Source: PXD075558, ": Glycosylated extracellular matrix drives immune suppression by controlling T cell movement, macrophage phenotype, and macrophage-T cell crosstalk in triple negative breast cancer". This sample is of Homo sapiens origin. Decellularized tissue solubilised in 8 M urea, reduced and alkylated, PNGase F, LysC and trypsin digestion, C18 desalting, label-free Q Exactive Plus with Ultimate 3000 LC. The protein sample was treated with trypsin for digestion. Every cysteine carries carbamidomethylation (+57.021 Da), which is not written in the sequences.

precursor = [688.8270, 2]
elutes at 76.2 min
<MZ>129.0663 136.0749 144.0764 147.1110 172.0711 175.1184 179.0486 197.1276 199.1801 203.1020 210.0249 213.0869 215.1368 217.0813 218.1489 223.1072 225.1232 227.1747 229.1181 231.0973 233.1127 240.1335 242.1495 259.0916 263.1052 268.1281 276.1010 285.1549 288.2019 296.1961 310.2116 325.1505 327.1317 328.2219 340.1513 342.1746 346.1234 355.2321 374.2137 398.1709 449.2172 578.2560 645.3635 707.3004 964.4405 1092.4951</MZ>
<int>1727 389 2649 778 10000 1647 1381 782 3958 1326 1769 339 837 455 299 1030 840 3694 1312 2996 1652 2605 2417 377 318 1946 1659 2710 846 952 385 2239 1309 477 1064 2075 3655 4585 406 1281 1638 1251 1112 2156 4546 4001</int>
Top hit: [+43.0058]-QLGAGSIEECAAK [fairly high]
PTMs: carbamylation on the N-terminus
Calculated monoisotopic mass: 1375.6402 Da
Precursor mass error: -0.5 ppm
Explained intensity: 51%
Bonds covered: 9 of 12
Source protein: Plasminogen (PLG, P00747)
Organism: Homo sapiens
Neutral mass: 1375.639 Da
Assignments: 129.0663 -> internal-GA, 144.0764 -> a1, 147.1110 -> y1, 172.0711 -> b1, 218.1489 -> y2, 231.0973 -> internal-EE-CO, 242.1495 -> internal-LGA, 259.0916 -> internal-EE, 268.1281 -> b2-NH3, 285.1549 -> b2, 325.1505 -> b3-NH3, 342.1746 -> b3, 449.2172 -> y4, 578.2560 -> y5, 707.3004 -> y6, 964.4405 -> y9, 1092.4951 -> y11